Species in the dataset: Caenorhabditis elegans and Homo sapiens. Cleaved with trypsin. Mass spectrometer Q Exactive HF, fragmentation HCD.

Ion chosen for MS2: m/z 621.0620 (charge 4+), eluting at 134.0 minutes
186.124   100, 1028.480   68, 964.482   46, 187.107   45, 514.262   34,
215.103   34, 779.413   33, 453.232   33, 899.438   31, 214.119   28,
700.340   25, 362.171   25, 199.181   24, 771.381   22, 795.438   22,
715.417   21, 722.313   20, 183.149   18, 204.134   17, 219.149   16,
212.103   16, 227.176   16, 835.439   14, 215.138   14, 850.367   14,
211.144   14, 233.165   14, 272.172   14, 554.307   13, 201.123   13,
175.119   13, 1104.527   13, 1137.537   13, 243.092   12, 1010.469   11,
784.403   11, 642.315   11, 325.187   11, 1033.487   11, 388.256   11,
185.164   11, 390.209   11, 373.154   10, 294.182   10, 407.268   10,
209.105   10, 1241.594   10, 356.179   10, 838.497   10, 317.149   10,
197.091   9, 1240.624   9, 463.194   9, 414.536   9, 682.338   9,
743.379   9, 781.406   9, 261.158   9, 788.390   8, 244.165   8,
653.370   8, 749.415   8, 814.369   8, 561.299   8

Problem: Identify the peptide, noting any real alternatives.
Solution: DRIEWAQELVHAYSEHEALGK, probability 99%

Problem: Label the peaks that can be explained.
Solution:
204.134  y2
388.256  y4
1033.487  y9
1104.527  y10
1241.594  y11
414.536  y11^3
514.262  b4
700.340  b5
771.381  b6
899.438  b7
1028.480  b8
1240.624  b10
186.124  y2-H2O
187.107  y2-NH3
682.338  b5-H2O
1010.469  b8-H2O
743.379  a6

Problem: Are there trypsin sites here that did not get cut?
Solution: 1; cleavage was missed after R2.